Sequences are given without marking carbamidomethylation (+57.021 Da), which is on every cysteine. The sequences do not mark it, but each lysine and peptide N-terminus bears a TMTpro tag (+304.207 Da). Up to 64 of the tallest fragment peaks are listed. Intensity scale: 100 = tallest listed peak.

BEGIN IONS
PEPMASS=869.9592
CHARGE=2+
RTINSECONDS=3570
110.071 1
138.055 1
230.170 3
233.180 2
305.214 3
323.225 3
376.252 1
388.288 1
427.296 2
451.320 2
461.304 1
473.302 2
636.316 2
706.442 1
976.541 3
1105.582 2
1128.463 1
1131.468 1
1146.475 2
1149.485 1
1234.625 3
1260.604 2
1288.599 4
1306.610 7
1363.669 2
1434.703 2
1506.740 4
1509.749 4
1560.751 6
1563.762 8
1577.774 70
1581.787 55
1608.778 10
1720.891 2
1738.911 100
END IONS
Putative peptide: AEEEFNIEK, carrying a sodium ion in place of a proton (+21.982 Da) at an undetermined site
Match confidence: uncertain
Observed mass: 1737.904 Da
Assignments:
m/z 451.320: y1
m/z 976.541: y5
m/z 1105.582: y6
m/z 1234.625: y7
m/z 1363.669: y8
m/z 376.252: b1
m/z 1288.599: b8
m/z 1260.604: a8
m/z 1738.911: p
m/z 305.214: tag ion

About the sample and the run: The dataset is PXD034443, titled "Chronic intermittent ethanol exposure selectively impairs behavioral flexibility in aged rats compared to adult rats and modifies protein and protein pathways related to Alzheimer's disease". Organism: Rattus norvegicus. Sample conditions: material: hippocampus; time: aged (70 weeks old at start); tmt mix: ethanol gavage and water gavage rats; fraction: 14. The peptides come from proteins digested with trypsin. The mass spectrometer used for acquisition was Q Exactive HF.